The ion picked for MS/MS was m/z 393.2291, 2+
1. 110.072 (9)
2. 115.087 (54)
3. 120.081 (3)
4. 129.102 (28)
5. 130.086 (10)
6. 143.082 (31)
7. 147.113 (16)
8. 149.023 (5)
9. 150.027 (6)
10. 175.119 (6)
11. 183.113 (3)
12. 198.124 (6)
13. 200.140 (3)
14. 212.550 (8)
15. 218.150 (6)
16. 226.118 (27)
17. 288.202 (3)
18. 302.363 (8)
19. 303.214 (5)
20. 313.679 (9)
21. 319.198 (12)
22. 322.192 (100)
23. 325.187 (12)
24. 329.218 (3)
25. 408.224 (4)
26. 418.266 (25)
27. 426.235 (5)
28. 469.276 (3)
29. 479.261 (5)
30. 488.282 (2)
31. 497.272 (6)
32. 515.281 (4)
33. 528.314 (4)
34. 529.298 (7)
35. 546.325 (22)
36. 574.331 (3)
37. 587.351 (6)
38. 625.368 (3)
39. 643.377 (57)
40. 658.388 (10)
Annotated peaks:
147.113: y1 +K
218.150: y2 +A
319.198: y3 +T
418.266: y4 +V
546.325: y5 +Q
643.377: y6 +P
322.192: y6^2+
143.082: b2 +AA
129.102: y1-18
130.086: y1-17
200.140: y2-18
528.314: y5-18
529.298: y5-17
625.368: y6-18
313.679: y6-17^2+
115.087: a2
198.124: PQ-28 internal
226.118: PQ internal
325.187: PQV internal
426.235: PQVT internal
497.272: PQVTA internal
Likeliest peptide: AAPQVTAK [near certain]
Precursor mass error: -0.8 ppm | Matched intensity: 82% | Backbone bonds with an ion: 6 of 7 | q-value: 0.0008 | From protein: Protein HflK (hflK, A0A378K252) | Species: Legionella pneumophila | Specificity: one end was not made by the enzyme | Residues the ladder does not order: none

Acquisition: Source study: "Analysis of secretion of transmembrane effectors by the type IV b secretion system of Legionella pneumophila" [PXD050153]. Sample origin: Legionella pneumophila. The proteins were cleaved with trypsin. The peptide ions were fragmented by HCD; the mass spectrometer was Q Exactive.